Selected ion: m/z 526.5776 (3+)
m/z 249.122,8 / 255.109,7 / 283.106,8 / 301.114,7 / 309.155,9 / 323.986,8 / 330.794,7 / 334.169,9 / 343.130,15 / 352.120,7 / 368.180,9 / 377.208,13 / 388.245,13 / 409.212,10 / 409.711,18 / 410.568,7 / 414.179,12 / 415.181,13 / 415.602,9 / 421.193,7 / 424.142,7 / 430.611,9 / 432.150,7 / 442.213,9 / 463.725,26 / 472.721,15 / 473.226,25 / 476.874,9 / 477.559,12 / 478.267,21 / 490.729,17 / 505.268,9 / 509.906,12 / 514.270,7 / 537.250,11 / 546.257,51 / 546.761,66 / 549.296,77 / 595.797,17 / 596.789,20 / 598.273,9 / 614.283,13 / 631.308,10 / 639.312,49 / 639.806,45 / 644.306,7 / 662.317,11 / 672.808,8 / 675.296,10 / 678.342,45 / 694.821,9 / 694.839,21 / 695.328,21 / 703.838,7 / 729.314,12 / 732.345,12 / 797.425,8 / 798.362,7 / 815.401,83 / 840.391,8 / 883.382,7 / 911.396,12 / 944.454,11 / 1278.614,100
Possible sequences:
* NGQ[+0.9840]SVFEHEATTTR (0.65)
* N[+0.9840]GQSVFEHEATTTR (0.35)
Protein match: ABC transporter-associated protein SufB (sufB, A0A0H3C9H3); Protein positions: 420-433; Observed mass: 1576.711 Da
Fragment ions, taking the likeliest candidate:
m/z 249.122,8 unassigned / 255.109,7 unassigned / 283.106,8 b3-H2O / 301.114,7 b3 / 309.155,9 unassigned / 323.986,8 unassigned / 330.794,7 unassigned / 334.169,9 unassigned / 343.130,15 unassigned / 352.120,7 unassigned / 368.180,9 unassigned / 377.208,13 y3 / 388.245,13 unassigned / 409.212,10 unassigned / 409.711,18 unassigned / 410.568,7 unassigned / 414.179,12 internal FEH / 415.181,13 unassigned / 415.602,9 unassigned / 421.193,7 unassigned / 424.142,7 unassigned / 430.611,9 unassigned / 432.150,7 unassigned / 442.213,9 unassigned / 463.725,26 y8-H2O^2 / 472.721,15 y8^2 / 473.226,25 unassigned / 476.874,9 unassigned / 477.559,12 unassigned / 478.267,21 y4 / 490.729,17 unassigned / 505.268,9 unassigned / 509.906,12 unassigned / 514.270,7 unassigned / 537.250,11 y9-H2O^2 / 546.257,51 y9^2 / 546.761,66 y9^2 M+1 / 549.296,77 y5 / 595.797,17 y10^2 / 596.789,20 unassigned / 598.273,9 unassigned / 614.283,13 unassigned / 631.308,10 unassigned / 639.312,49 y11^2 / 639.806,45 unassigned / 644.306,7 unassigned / 662.317,11 unassigned / 672.808,8 unassigned / 675.296,10 unassigned / 678.342,45 y6 / 694.821,9 y12-H2O^2 / 694.839,21 unassigned / 695.328,21 y12-NH3^2 / 703.838,7 y12^2 / 729.314,12 unassigned / 732.345,12 y13^2 / 797.425,8 unassigned / 798.362,7 y7-NH3 / 815.401,83 y7 / 840.391,8 unassigned / 883.382,7 unassigned / 911.396,12 unassigned / 944.454,11 y8 / 1278.614,100 unassigned

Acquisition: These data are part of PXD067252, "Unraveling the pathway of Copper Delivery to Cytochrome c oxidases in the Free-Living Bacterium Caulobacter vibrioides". The biological material was derived from Caulobacter vibrioides NA1000. Sample details: strain: NA1000; material: whole cells. Proteolytic enzyme: trypsin. Instrument | timsTOF Pro.